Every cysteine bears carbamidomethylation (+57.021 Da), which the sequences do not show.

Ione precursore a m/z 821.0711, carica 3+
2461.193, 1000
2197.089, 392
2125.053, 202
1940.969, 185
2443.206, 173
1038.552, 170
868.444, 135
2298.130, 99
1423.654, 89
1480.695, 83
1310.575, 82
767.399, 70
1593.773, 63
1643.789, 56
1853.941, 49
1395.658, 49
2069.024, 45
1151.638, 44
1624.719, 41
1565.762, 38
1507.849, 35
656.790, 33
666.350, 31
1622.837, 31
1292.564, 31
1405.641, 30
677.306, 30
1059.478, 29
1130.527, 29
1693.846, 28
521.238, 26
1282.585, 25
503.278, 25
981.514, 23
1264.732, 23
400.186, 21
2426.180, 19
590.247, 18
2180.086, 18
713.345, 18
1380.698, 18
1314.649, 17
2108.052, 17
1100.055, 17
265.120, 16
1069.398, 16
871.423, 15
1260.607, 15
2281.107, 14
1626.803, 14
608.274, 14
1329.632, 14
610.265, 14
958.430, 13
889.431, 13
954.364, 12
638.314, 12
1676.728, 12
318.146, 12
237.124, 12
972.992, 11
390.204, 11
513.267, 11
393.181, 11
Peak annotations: a2 (237.12) | b2 (265.12) | b3-H2O (318.15) | y4 (390.20) | b4 (393.18) | y5 (503.28) | b5 (521.24) | b11-H2O^2 (590.25) | b6 (608.27) | y6 (666.35) | y7 (767.40) | y8 (868.44) | b17-H2O^2 (889.43) | b9 (954.36) | y9 (981.51) | y10 (1038.55) | b10 (1069.40) | y11 (1151.64) | y12 (1264.73) | a12 (1282.59) | b12-H2O (1292.56) | b12 (1310.58) | a13 (1395.66) | b13-H2O (1405.64) | b13 (1423.65) | b14 (1480.70) | y14 (1507.85) | a15 (1565.76) | b15 (1593.77) | y17 (1853.94) | y18 (1940.97) | y19 (2069.02) | y20-H2O (2108.05) | b20-H2O (2125.05) | y21-NH3 (2180.09) | y21 (2197.09) | y22-NH3 (2281.11) | y22 (2298.13) | prec (2461.19)
Proposed peptide: YTAGQSCADDKLLGITTYLADGK
P(correct): 99%
Elemental formula: C106H169N27O38S; Monoisotopic mass: 2460.1843 Da; Error: +2.9 ppm; Share of listed intensity explained: 82%

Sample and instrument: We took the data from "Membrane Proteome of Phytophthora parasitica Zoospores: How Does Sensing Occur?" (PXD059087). The specimen is from Phytophthora nicotianae. Experimental condition: material: zoospore flagella membrane fraction; time: zoospore stage; medium: V8 liquid medium, then 2% water agar for 7 days, zoospores released in water; extract: membrane-enriched (Mem-PER), SDS-PAGE gel band in-gel tryptic digest. The digestion used trypsin. These spectra were measured on timsTOF Pro.